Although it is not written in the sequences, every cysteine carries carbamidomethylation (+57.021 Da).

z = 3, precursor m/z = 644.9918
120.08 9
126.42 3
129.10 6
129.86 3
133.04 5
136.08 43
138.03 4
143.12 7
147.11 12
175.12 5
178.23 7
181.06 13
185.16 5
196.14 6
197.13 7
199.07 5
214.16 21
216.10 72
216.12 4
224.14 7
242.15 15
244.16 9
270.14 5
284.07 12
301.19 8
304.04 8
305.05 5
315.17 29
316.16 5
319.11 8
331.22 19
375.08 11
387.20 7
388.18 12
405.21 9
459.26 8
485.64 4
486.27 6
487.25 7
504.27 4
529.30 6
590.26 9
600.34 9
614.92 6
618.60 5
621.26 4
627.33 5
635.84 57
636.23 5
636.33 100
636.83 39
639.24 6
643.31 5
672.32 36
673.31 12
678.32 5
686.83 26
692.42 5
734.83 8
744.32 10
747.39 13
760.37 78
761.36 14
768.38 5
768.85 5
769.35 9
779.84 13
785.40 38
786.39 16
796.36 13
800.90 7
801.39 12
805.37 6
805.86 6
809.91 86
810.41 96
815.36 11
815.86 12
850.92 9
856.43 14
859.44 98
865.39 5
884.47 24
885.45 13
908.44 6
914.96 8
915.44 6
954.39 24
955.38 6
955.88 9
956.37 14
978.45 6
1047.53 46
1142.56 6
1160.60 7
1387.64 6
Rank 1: SQVVFSAEEHIYPDRR (90%)
Mods: none; Monoisotopic mass: 1931.9490 Da; Precursor mass error: +2.4 ppm; Share of listed intensity explained: 39%; Cleavages seen: 6 of 15
What each peak is:
mz,ion
859.44,y14²⁺
810.41,y13²⁺ 13C
809.91,y13²⁺
760.37,y12²⁺
216.10,b2
136.08,immonium Y
315.17,b3
686.83,y11²⁺
331.22,y2
801.39,y13-NH3²⁺
850.92,y14-NH3²⁺
120.08,immonium F
914.96,y15-NH3²⁺
800.90,y13-H2O²⁺
678.32,y11-NH3²⁺
175.12,y1
199.07,b2-NH3

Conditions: The sample comes from Mus musculus. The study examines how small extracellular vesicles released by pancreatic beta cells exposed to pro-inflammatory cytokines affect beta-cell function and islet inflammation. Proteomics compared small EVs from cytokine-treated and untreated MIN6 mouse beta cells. Digestion enzyme: trypsin. Data were collected with HCD fragmentation on Orbitrap Fusion Lumos.